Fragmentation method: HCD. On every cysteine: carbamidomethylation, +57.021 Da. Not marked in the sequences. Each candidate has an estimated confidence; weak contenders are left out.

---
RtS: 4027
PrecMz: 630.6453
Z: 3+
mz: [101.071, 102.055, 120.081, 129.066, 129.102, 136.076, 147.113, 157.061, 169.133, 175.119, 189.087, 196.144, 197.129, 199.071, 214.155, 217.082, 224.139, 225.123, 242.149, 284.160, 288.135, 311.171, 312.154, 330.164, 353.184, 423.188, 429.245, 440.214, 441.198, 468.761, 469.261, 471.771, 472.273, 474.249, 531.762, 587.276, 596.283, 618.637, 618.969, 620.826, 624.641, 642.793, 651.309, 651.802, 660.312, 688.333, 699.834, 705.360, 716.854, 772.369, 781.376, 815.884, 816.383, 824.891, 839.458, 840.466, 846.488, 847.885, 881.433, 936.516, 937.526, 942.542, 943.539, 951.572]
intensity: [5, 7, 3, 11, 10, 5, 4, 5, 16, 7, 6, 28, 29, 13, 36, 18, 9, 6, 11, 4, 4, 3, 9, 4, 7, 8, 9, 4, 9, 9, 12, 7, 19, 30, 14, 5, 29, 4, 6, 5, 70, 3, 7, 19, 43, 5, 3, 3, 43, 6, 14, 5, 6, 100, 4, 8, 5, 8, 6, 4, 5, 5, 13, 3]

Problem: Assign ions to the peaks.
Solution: 175.12 y1+ +R; 705.36 y6+; 353.18 y6++; 474.25 y8++ +LE; 531.76 y9++ +D; 596.28 y10++ +E; 660.31 y11++ +Q; 716.85 y12++ +L; 781.38 y13++ +E; 824.89 y14++ +S; 881.43 y15++ +I; 242.15 b2+ +QI; 688.33 y6-NH3+; 587.28 y10-H2O++; 651.31 y11-H2O++; 651.80 y11-NH3++; 772.37 y13-H2O++; 815.88 y14-H2O++; 224.14 b2-H2O+; 225.12 b2-NH3+; 311.17 b3-H2O+; 312.15 b3-NH3+; 440.21 b4-H2O+; 441.20 b4-NH3+; 101.07 a1+; 214.16 a2+; 624.64 precursor-H2O+++; 189.09 int. SE-CO; 199.07 int. SE-H2O; 217.08 int. SE; 330.16 int. ISE; 102.06 imm(E); 816.38 y14-H2O++ isotope

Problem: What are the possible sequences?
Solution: QISELQEDLESERASR (prob. 99%)